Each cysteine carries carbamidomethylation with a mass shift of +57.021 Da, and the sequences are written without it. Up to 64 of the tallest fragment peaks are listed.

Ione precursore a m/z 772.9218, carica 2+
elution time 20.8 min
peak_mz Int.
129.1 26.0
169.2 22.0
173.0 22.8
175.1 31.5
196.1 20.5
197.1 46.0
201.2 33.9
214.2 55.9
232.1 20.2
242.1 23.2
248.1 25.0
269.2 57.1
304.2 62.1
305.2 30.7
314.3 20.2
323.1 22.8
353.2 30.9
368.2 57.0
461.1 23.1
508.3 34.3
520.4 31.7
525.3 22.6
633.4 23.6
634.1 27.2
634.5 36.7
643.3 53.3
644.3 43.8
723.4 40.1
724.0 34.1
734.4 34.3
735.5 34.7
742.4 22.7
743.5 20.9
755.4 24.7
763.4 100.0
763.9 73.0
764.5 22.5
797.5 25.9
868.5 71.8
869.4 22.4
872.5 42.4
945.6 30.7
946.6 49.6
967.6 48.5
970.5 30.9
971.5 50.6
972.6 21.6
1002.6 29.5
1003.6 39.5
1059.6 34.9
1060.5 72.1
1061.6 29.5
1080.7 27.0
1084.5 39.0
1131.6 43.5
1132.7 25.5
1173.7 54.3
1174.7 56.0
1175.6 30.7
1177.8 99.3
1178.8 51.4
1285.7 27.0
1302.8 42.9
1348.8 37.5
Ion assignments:
248.1	y2
508.3	y4
797.5	y7
868.5	y8
967.6	y9
1080.7	y10
1177.8	y11
1348.8	y13
723.4	y14 2+
197.1	b2
368.2	b4
129.1	y1-H2O
169.2	a2
763.9	precursor-H2O 2+
869.4	y8 isotope
1178.8	y11 isotope
Matches:
1. VPGNPIVATTSPYTK 0.99
Modified residues: none
Calculated mass: 1543.8246 Da
Mass error: +2.9 ppm
Bond coverage: 9 of 14
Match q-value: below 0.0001
Protein: IMP biosynthesis enzyme PurP domain protein (Nmar_0770, A9A5F5)
Protein's organism: Nitrosopumilus maritimus
Measured neutral mass: 1543.829 Da

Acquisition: Sample from Nitrosopumilus maritimus SCM1. Recorded for this sample: strain: SCM1; material: whole cells; medium: trace metal clean medium with 1 mM ammonia. The digestion used trypsin. The spectra were recorded on Orbitrap Fusion. Fragment tolerance: 0.5 m/z.